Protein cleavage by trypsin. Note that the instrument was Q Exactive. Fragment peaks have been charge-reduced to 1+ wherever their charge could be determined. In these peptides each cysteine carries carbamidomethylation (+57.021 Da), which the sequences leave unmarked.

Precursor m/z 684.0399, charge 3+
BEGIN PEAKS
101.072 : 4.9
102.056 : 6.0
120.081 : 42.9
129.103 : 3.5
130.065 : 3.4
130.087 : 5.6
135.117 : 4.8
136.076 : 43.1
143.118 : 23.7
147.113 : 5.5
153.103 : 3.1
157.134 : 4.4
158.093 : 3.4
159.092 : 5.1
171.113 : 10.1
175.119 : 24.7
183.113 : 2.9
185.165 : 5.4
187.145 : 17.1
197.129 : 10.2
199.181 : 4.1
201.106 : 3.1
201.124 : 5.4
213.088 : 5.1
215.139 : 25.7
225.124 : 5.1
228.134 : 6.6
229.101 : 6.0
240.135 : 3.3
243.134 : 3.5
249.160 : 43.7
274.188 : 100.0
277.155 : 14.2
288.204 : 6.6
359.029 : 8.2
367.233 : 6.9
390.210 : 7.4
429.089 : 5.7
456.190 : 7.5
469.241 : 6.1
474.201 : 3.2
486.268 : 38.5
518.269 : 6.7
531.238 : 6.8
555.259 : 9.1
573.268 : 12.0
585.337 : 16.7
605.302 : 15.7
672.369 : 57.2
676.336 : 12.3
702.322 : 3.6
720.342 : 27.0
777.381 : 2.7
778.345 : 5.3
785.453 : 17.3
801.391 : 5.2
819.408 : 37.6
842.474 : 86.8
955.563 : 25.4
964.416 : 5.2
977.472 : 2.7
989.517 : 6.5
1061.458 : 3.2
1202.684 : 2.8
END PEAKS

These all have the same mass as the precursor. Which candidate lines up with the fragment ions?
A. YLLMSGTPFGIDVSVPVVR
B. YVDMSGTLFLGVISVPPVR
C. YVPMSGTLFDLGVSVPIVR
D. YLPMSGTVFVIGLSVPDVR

Answer D: YLPMSGTVFVIGLSVPDVR. Match counts for b and y ions: 3 for A, 2 for B, 2 for C and 9 for D.

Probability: 0.99
What each peak is: 120.08 imm. F, 136.08 imm. Y, 143.12 IG-CO internal, 158.09 y1-NH3+, 171.11 IG internal, 175.12 y1+, 183.11 TV-H2O internal, 197.13 VP internal, 201.11 PM-CO internal, 201.12 TV internal, 213.09 PD internal, 229.10 PM internal, 249.16 a2+, 274.19 y2+, 277.16 b2+, 469.24 y4-NH3+, 474.20 PMSGT internal, 486.27 y4+, 573.27 PMSGTV internal, 585.34 y5+, 672.37 y6+, 785.45 y7+, 842.47 y8+, 955.56 y9+